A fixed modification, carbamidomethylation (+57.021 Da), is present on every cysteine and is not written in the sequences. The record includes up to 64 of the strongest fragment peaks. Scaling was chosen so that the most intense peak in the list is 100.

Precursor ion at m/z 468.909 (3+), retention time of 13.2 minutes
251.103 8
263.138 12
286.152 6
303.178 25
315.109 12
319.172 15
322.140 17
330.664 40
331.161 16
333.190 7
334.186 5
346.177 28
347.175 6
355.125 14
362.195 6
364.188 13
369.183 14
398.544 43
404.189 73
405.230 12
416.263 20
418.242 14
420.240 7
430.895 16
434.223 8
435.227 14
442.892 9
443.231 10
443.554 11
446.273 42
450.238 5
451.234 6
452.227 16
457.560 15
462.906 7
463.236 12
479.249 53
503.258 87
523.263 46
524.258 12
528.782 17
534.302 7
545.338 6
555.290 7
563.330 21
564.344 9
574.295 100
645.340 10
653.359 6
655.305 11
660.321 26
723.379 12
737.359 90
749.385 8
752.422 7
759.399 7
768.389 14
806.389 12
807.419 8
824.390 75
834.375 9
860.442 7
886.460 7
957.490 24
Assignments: y3 +NYR = 452.23, y4 +A = 523.26, y5 +H = 660.32, y5^2+ = 330.66, y7 +TV = 860.44, y8 +P = 957.49, y8^2+ = 479.25, y9^2+ +V = 528.78, y10^3+ +H = 398.54, y11^3+ +P = 430.90, prec-H2O^3+ = 462.91, prec-NH3^3+ = 463.24
Ranked matches:
* NPHVPTVHANYR | high
Chemical formula: C62H93N21O17 | Calculated mass: 1403.7058 Da | Bond coverage: 8 of 11 | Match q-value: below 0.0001 | Precursor neutral mass: 1403.705 Da
Probably co-isolated: LSYAVGDGR [z=2] - b3 = 364.19, y4 = 404.19, b4 = 435.23, y5 = 503.26, y6 = 574.30, y7 = 737.36, y8 = 824.39

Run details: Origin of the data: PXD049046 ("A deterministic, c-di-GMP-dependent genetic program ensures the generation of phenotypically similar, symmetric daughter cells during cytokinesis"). The biological material was derived from Myxococcus xanthus. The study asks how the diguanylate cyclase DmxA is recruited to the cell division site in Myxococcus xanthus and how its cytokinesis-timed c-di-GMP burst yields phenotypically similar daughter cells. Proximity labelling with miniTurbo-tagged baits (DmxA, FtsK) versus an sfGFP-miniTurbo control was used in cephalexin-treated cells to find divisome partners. Conditions of this sample: material: cells; treatment: biotin 100 µM and cephalexin 35 µg/ml; time: 4 h; medium: 1% CTT liquid medium; extract: streptavidin enrichment of biotinylated proteins, on-bead tryptic digest. Enzyme used for proteolysis: trypsin. Acquired on Orbitrap Exploris 480 with HCD.